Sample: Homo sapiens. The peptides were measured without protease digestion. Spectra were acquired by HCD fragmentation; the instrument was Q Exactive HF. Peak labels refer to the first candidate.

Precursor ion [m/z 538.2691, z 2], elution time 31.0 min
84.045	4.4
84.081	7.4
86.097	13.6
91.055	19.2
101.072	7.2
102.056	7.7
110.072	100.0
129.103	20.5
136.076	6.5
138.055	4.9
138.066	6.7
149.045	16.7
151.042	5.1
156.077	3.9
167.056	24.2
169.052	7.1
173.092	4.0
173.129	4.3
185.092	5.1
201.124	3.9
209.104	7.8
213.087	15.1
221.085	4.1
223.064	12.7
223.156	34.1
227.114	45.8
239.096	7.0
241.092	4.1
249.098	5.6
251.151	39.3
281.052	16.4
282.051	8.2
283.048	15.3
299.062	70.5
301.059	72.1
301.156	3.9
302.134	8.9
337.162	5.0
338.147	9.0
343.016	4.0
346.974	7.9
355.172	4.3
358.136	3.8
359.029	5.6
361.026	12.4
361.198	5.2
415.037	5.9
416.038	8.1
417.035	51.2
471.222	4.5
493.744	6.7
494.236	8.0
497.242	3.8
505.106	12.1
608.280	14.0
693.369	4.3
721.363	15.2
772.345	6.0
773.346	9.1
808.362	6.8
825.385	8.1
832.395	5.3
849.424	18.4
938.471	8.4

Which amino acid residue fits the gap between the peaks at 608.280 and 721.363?
Gap: 113.083 | Match: leucine or isoleucine (L/I) | Residue mass: 113.084

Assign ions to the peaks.
84.045 immonium Q-NH3
86.097 immonium L/I
101.072 immonium Q
110.072 immonium H
209.104 y2-H2O
223.156 a2
227.114 y2
251.151 b2
337.162 y3-H2O
338.147 y3-NH3
355.172 y3
358.136 int. QDN
361.198 b3-H2O
471.222 int. LQDN
493.744 b8++
494.236 b4
608.280 b5
693.369 a6
721.363 b6
808.362 y7-NH3
825.385 y7
832.395 b7-NH3
849.424 b7
938.471 y8

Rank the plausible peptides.
HLQDNIQHA
Estimated confidence: firm, 99%

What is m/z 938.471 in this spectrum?
That's y8 at m/z 938.471, in other words the last 8 residues (LQDNIQHA), charge 1+.